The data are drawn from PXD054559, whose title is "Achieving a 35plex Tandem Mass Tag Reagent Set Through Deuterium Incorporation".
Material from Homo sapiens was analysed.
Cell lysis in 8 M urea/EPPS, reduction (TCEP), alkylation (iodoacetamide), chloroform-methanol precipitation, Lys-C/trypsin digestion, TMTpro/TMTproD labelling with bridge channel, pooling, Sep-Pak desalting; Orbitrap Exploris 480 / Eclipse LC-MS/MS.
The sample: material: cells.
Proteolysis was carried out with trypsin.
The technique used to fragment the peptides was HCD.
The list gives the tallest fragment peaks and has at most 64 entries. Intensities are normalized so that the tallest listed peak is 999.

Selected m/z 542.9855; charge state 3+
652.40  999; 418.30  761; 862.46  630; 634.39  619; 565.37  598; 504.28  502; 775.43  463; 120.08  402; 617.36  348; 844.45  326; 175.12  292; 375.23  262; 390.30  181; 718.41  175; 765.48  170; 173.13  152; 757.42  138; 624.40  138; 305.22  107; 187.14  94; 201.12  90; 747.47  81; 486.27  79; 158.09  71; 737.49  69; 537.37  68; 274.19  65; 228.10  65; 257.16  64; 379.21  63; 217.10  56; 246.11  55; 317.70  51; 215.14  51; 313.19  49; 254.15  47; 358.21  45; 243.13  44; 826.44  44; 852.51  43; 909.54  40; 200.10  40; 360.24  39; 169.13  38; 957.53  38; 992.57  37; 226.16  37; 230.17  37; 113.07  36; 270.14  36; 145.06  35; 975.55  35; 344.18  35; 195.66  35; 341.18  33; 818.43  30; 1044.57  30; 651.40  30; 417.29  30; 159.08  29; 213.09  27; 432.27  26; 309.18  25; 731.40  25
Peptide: (tmtpro)-IFSLSGTLETVR, 99%
Modifications: a TMTpro tag on the N-terminus; Formula: C67[13C]7H124N16[15N]2O22; Intensity explained: 92%; Taxon: Homo sapiens; Measured neutral mass: 1625.935 Da; Residues whose order the peaks leave open: none
Peak labels:
652.40  999 = b3; 418.30  761 = b1; 862.46  630 = y8; 634.39  619 = b3-H2O; 565.37  598 = b2; 504.28  502 = y4; 775.43  463 = y7; 120.08  402 = immonium F; 617.36  348 = y5; 844.45  326 = y8-H2O; 175.12  292 = y1; 375.23  262 = y3; 390.30  181 = a1; 718.41  175 = y6; 765.48  170 = b4; 173.13  152 = int. SL-CO; 757.42  138 = y7-H2O; 624.40  138 = a3; 305.22  107 = tag ion; 187.14  94 = int. TL-CO; 201.12  90 = int. SL; 747.47  81 = b4-H2O; 486.27  79 = y4-H2O; 158.09  71 = y1-NH3; 737.49  69 = a4; 537.37  68 = a2; 274.19  65 = y2; 228.10  65 = int. SGT-H2O; 257.16  64 = y2-NH3; 379.21  63 = y7-H2O^2; 217.10  56 = ?; 246.11  55 = int. SGT; 317.70  51 = ?; 215.14  51 = int. TL; 313.19  49 = ?; 254.15  47 = ?; 358.21  45 = y3-NH3; 243.13  44 = int. LE; 826.44  44 = ?; 852.51  43 = b5; 909.54  40 = b6; 200.10  40 = ?; 360.24  39 = ?; 169.13  38 = ?; 957.53  38 = y9-H2O; 992.57  37 = b7-H2O; 226.16  37 = ?; 230.17  37 = ?; 113.07  36 = ?; 270.14  36 = ?; 145.06  35 = int. SG; 975.55  35 = y9; 344.18  35 = int. TLE; 195.66  35 = ?; 341.18  33 = ?; 818.43  30 = ?; 1044.57  30 = y10-H2O; 651.40  30 = ?; 417.29  30 = ?; 159.08  29 = int. GT; 213.09  27 = ?; 432.27  26 = ?; 309.18  25 = y5^2; 731.40  25 = ?